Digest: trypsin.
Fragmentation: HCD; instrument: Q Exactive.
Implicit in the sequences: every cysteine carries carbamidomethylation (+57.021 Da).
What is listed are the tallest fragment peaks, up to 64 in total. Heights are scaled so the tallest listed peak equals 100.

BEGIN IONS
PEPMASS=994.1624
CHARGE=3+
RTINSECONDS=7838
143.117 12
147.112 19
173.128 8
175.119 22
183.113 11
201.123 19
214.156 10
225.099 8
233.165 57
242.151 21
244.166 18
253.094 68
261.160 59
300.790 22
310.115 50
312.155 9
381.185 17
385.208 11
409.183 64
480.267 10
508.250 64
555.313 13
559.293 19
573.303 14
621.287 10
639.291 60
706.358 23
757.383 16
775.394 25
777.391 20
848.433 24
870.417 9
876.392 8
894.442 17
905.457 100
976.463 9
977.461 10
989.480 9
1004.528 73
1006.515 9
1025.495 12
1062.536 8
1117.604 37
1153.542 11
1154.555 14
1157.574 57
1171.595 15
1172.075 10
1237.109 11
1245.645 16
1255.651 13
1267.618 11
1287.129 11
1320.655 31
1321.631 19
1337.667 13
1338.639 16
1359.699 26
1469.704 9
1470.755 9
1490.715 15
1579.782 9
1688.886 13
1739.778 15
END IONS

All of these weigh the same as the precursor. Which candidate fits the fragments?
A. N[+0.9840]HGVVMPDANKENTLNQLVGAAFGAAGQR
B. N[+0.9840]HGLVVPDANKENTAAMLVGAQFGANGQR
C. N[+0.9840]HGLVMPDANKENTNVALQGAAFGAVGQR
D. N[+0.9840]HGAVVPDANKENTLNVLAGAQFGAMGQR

A, sequence N[+0.9840]HGVVMPDANKENTLNQLVGAAFGAAGQR.

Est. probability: 98%
Fragment ions:
175.119: y1
214.156: int(QL-28)
225.099: a2
242.151: int(QL)
253.094: b2
310.115: b3
381.185: a4
409.183: b4
508.250: b5
559.293: y6
621.287: b6-18
639.291: b6
706.358: y7
777.391: y8
848.433: y9
905.457: y10
1004.528: y11
1117.604: y12
1171.595: y23^2
1237.109: y24^2
1359.699: y14